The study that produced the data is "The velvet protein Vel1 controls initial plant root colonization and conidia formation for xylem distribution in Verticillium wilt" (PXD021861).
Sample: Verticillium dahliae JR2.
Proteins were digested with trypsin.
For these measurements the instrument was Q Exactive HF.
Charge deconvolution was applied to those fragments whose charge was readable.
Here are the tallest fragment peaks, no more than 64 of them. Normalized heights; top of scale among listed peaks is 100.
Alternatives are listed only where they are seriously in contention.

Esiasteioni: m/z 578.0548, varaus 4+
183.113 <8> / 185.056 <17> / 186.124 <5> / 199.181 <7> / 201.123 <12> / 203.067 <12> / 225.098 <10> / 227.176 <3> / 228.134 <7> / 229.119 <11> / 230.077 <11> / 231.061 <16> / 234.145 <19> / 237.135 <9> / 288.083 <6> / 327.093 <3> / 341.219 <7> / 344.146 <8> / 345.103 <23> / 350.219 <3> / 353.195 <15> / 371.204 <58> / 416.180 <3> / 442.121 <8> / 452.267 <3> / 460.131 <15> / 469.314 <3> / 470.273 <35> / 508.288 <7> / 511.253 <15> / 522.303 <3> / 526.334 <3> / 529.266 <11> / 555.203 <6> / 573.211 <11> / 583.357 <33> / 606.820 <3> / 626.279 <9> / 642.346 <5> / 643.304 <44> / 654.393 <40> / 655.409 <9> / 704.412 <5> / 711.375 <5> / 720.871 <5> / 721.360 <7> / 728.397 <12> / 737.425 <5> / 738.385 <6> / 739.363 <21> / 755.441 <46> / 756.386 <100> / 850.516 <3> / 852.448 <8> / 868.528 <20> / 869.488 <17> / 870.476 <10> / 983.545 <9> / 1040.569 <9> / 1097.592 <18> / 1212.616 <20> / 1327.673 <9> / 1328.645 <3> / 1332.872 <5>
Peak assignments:
y2 +SK: 234.15
y3 +H: 371.20
y4 +V: 470.27
y5 +L: 583.36
y6 +A: 654.39
y7 +T: 755.44
y8 +L: 868.53
y9 +D: 983.55
y10 +G: 1040.57
y14++: 720.87
b2 +DD: 231.06
b3 +G: 288.08
b4 +K: 416.18
b5 +L: 529.27
b6 +N: 643.30
b7 +L: 756.39
b10 +ILD: 1097.59
b11 +D: 1212.62
y3-H2O: 353.20
y4-H2O: 452.27
y7-H2O: 737.43
y8-H2O: 850.52
b5-H2O: 511.25
b6-NH3: 626.28
b7-H2O: 738.39
b7-NH3: 739.36
b8-NH3: 852.45
a2: 203.07
a7: 728.40
int GK: 186.12
int LI-CO: 199.18
int LD-CO: 201.12
int HS: 225.10
int LI: 227.18
int LN: 228.13
int LD: 229.12
int DGG: 230.08
int VH: 237.14
int LNL: 341.22
int LDD: 344.15
int DDGG: 345.10
int LVH: 350.22
int KLNL: 469.31
Suggested sequence: DDGKLNLILDDGGDLTALVHSK, confident
Mods: none; Formula: C99H165N27O36; Monoisotopic mass: 2308.1911 Da; Matched intensity: 82%; Source protein: Adenosylhomocysteinase (BJF96_g5168, A0A2J8F7L7); Location: 124-145; Protein's organism: Verticillium dahliae